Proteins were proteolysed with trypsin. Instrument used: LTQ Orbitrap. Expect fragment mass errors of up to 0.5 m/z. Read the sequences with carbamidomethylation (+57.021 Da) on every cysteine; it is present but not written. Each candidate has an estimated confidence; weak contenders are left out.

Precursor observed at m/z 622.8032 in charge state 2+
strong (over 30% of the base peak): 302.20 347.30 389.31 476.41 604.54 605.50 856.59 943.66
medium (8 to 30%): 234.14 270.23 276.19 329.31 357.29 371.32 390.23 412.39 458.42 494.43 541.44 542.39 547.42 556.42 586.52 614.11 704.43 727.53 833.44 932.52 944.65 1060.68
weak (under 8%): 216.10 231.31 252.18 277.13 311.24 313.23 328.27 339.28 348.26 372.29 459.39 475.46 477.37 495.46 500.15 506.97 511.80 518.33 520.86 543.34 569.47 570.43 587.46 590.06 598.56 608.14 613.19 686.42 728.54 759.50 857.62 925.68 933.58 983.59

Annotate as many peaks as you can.
302.20: y3 | 313.23: b3 | 371.32: y4-H2O | 389.31: y4 | 390.23: y4 isotope | 412.39: b4 | 518.33: y5 | 541.44: b5 | 542.39: b5 isotope | 556.42: b11(2+) | 598.56: b6 | 614.11: parent-H2O(2+) | 686.42: y7-H2O | 704.43: y7 | 727.53: b7 | 728.54: b7 isotope | 833.44: y8 | 856.59: b8 | 857.62: b8 isotope | 925.68: b9-H2O | 932.52: y9 | 933.58: y9 isotope | 943.66: b9 | 944.65: b9 isotope | 1060.68: y10

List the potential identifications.
LAKVEGEESPAD (confidence 0.99)